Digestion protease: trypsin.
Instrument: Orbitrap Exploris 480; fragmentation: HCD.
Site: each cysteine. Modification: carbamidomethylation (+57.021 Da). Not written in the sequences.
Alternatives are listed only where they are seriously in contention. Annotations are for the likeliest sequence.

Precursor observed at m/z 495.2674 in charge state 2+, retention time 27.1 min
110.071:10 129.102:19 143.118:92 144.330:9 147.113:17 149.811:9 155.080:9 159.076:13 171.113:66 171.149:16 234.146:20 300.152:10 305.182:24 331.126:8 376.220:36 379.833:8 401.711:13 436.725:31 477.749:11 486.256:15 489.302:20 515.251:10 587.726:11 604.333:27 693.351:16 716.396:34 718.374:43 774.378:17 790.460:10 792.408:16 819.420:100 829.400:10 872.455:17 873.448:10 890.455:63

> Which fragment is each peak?
mz,ion
147.113,y(1)
234.146,y(2)
305.182,y(3)
376.220,y(4)
489.302,y(5)
604.333,y(6)
718.374,y(7)
819.420,y(8)
890.455,y(9)
171.113,b(2)
129.102,y(1)-H2O
872.455,y(9)-H2O
436.725,y(9)-H2O²⁺
143.118,a(2)
486.256,prec-H2O²⁺
159.076,internal AS
331.126,internal TND

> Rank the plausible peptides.
VATNDLAASK [almost certain]

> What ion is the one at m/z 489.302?
The annotation at m/z 489.302 is y(5), which stands for the last 5 residues (LAASK), charge 1+.